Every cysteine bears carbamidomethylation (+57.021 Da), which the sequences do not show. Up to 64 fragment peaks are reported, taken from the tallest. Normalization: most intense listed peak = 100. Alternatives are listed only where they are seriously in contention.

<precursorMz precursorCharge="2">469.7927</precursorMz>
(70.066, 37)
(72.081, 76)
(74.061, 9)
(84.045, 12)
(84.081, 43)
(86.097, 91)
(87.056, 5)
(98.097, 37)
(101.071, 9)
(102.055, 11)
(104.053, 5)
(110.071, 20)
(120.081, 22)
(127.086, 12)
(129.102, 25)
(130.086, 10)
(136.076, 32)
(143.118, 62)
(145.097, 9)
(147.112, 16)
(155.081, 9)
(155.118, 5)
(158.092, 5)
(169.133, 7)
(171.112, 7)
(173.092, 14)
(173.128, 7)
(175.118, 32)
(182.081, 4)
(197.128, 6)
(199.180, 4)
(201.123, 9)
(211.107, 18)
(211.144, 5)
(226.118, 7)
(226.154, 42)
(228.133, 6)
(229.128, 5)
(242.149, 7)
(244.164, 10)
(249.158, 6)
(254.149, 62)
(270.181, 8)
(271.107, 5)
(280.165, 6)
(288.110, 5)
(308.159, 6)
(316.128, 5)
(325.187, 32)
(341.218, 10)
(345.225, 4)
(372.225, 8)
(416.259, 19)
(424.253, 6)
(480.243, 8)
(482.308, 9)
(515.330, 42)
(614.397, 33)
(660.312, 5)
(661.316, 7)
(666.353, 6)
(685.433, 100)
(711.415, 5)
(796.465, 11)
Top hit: (+26)-VQAVVAVAR
How sure: 85%
Close rivals: none of these 15%
Calculated monoisotopic mass: 937.5709 Da; Precursor error: -0.1 ppm; Share of listed intensity explained: 54%; Bonds covered: 6 of 8; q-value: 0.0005; Taxon: Mus musculus; Order not fixed by the main ion series: V1-Q2, V7-A8
Annotation:
(70.066, 37) ?
(72.081, 76) imm(V)
(74.061, 9) ?
(84.045, 12) imm(Q-NH3)
(84.081, 43) ?
(86.097, 91) ?
(87.056, 5) ?
(98.097, 37) a1
(101.071, 9) imm(Q)
(102.055, 11) ?
(104.053, 5) ?
(110.071, 20) ?
(120.081, 22) ?
(127.086, 12) ?
(129.102, 25) ?
(130.086, 10) ?
(136.076, 32) ?
(143.118, 62) internal AV-CO
(145.097, 9) ?
(147.112, 16) ?
(155.081, 9) ?
(155.118, 5) ?
(158.092, 5) y1-NH3
(169.133, 7) ?
(171.112, 7) internal AV
(173.092, 14) ?
(173.128, 7) ?
(175.118, 32) y1
(182.081, 4) ?
(197.128, 6) ?
(199.180, 4) ?
(201.123, 9) ?
(211.107, 18) ?
(211.144, 5) ?
(226.118, 7) ?
(226.154, 42) a2
(228.133, 6) ?
(229.128, 5) y2-NH3
(242.149, 7) internal AVA
(244.164, 10) ?
(249.158, 6) ?
(254.149, 62) b2
(270.181, 8) internal AVV
(271.107, 5) ?
(280.165, 6) ?
(288.110, 5) ?
(308.159, 6) b3-NH3
(316.128, 5) ?
(325.187, 32) b3
(341.218, 10) internal AVVA
(345.225, 4) y3
(372.225, 8) ?
(416.259, 19) y4
(424.253, 6) b4
(480.243, 8) ?
(482.308, 9) ?
(515.330, 42) y5
(614.397, 33) y6
(660.312, 5) ?
(661.316, 7) ?
(666.353, 6) ?
(685.433, 100) y7
(711.415, 5) ?
(796.465, 11) y8-NH3

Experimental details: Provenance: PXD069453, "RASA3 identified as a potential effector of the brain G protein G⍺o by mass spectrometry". Source organism: Mus musculus. Digestion was done with trypsin. Instrument for these spectra: Q Exactive Plus.